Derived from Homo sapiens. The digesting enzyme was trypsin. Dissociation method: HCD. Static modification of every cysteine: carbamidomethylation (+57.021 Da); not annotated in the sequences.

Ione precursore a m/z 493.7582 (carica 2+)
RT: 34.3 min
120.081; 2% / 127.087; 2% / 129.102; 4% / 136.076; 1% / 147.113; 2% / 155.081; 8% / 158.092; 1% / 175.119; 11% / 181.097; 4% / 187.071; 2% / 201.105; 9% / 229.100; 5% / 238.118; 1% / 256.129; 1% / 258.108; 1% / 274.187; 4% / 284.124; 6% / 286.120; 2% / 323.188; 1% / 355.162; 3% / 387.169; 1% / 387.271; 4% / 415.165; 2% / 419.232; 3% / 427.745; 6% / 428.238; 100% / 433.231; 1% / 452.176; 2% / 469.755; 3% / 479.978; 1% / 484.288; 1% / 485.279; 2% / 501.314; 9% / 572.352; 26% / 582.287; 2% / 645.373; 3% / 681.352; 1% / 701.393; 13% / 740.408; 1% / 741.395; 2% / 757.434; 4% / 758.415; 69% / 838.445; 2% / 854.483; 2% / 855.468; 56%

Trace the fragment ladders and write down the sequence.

For the precursor at m/z 493.7582 in charge state 2+, the neutral mass is 985.502 Da.

The y series goes from the C-terminus, and its starting value is water plus a proton (19.018):
y1 175.119: +156.101 = R
y2 274.187: +99.068 = V
y3 387.271: +113.084 = L/I
y4 501.314: +114.043 = N
y5 572.352: +71.038 = A
y6 701.393: +129.041 = tentatively E
y7 758.415: +57.022 = G
y8 855.468: +97.053 = P
Remaining mass between the last y ion and MH+: 131.04 = M

From a start of one proton (1.007), the b ions read from the N-terminal end:
b2 229.100: +228.093 = a gap that may be D + L/I, or E + V, or M + P, or N + N (this step gives no order)
b3 286.120: +57.020 = G
b4 415.165: +129.045 = tentatively E

These singly charged ions give only part of the sequence: MPG[129.045 Da]ANLVR. Each L may be isoleucine.

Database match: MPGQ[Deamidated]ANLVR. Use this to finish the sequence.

Q[Deamidated] weighs 129.043, for the gap of 129.045.
The whole peptide comes to 985.502 Da, against 985.502 measured.

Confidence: secure
Fragment assignments: 127.087 -> PG-CO internal, 155.081 -> PG internal, 158.092 -> y1-NH3, 175.119 -> y1, 187.071 -> GQ[Deamidated] internal, 201.105 -> a2, 229.100 -> b2, 258.108 -> GQ[Deamidated]A internal, 274.187 -> y2, 284.124 -> PGQ[Deamidated] internal, 286.120 -> b3, 355.162 -> PGQ[Deamidated]A internal, 387.169 -> a4, 387.271 -> y3, 415.165 -> b4, 428.238 -> y8++, 484.288 -> y4-NH3, 501.314 -> y4, 572.352 -> y5, 582.287 -> PGQ[Deamidated]ANL internal, 701.393 -> y6, 741.395 -> y7-NH3, 758.415 -> y7, 838.445 -> y8-NH3, 855.468 -> y8